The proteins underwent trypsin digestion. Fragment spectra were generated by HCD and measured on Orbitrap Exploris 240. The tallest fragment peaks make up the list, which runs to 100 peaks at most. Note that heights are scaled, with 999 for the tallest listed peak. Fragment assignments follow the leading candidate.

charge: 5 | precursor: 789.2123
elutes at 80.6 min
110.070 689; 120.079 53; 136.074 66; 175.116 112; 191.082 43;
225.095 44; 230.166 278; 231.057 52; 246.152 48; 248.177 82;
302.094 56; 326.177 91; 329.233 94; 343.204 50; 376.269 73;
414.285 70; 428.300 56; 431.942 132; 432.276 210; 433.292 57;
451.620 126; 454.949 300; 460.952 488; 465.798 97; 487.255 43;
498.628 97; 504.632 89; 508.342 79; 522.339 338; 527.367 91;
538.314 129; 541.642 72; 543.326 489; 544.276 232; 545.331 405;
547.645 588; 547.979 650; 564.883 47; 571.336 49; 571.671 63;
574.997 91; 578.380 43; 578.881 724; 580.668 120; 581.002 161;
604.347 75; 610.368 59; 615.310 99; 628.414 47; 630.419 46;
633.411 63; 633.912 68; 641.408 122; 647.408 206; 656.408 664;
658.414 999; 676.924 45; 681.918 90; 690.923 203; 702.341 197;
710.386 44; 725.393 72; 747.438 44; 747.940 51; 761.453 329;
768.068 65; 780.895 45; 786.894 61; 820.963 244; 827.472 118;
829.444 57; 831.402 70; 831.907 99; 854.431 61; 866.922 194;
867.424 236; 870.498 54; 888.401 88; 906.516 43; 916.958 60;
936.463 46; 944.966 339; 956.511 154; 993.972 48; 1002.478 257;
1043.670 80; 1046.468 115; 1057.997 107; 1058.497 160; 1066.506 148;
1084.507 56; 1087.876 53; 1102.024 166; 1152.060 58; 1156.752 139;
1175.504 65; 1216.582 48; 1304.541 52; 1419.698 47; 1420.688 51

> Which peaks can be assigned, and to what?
{"175.116": "y1", "246.152": "y2", "343.204": "y3", "487.255": "y5", "544.276": "y6", "615.310": "y7", "702.341": "y8", "888.401": "y10", "1046.468": "y12", "1175.504": "y13", "1304.541": "y14", "831.402": "y15++", "866.922": "y16++", "944.966": "y18++", "1002.478": "y19++", "1066.506": "y20++", "1102.024": "y21++", "465.798": "b4++", "1043.670": "b5", "522.339": "b5++", "1156.752": "b6", "578.881": "b6++", "647.408": "b7++", "431.942": "b7+++", "690.923": "b8++", "460.952": "b8+++", "504.632": "b9+++", "820.963": "b10++", "547.645": "b10+++", "870.498": "b11++", "580.668": "b11+++", "604.347": "b12+++", "326.177": "y3-NH3", "936.463": "y18-NH3++", "993.972": "y19-NH3++", "1057.997": "y20-NH3++", "681.918": "b8-H2O++", "747.438": "b9-H2O++", "225.095": "int HS", "110.070": "imm(H)", "230.166": "intact tag", "432.276": "b7+++ isotope", "547.979": "b10+++ isotope", "581.002": "b11+++ isotope", "747.940": "b9-H2O++ isotope", "831.907": "y15++ isotope", "867.424": "y16++ isotope", "1058.497": "y20-NH3++ isotope"}

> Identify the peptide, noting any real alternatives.
1) [TMT6plex]-K[TMT6plex]LETLLHSMEVAQN[Deamidated]GVAK[TMT6plex]EEGTGESAGGSPAR (high, 98%)

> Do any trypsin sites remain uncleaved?
Missed after K1 and K18; count 2.

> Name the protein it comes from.
Syntaphilin (Snph, Q80U23), residues 176 to 207.

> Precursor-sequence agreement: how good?
Error in ppm: -13.2 (calculated m/z 789.2227).

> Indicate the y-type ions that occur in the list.
y1, y2, y3, y5, y6, y7, y8, y10, y12, y13, y14, y15, y16, y18, y19, y20 and y21.